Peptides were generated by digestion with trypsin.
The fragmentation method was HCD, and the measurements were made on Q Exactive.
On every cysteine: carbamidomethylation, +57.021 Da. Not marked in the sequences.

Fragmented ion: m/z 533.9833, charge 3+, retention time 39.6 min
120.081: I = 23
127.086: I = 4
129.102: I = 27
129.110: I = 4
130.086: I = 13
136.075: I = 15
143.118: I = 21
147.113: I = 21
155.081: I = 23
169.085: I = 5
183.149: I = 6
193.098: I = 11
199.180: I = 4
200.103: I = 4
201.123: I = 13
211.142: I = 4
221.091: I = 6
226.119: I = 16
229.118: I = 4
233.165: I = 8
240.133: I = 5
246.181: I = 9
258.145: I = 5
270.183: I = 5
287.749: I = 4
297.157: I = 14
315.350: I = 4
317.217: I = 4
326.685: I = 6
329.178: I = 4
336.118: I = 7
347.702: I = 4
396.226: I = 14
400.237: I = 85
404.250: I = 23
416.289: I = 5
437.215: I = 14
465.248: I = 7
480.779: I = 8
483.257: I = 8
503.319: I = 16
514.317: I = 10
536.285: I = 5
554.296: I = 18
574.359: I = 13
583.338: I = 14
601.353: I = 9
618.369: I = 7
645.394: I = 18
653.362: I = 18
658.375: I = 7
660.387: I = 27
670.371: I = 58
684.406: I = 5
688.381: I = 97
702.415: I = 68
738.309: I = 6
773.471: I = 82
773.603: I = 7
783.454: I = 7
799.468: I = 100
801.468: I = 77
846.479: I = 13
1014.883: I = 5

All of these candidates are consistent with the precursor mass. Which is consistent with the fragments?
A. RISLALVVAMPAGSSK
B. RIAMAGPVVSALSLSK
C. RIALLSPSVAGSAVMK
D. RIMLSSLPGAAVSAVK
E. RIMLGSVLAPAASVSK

Answer: D

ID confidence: 0.99
Fragment matches: y1 (147.113), y2 (246.181), y3 (317.217), y4 (404.250), y5 (503.319), y6 (574.359), y7 (645.394), y8 (702.415), y9 (799.468), y9++ (400.237), b3++ (201.123), b4 (514.317), b5 (601.353), b6 (688.381), b7 (801.468), y1-H2O (129.102), y1-NH3 (130.086), y8-H2O (684.406), b2-NH3++ (127.086), b5-H2O (583.338), b6-H2O (670.371), b7-H2O (783.454), a6 (660.387), a7 (773.471), int PG (155.081), int LP-CO (183.149), int GAA (200.103), int LP (211.142), int PGA (226.119), int AVS-H2O (240.133), int AVS (258.145), int PGAA (297.157), int PGAAV (396.226), int PGAAVS (483.257)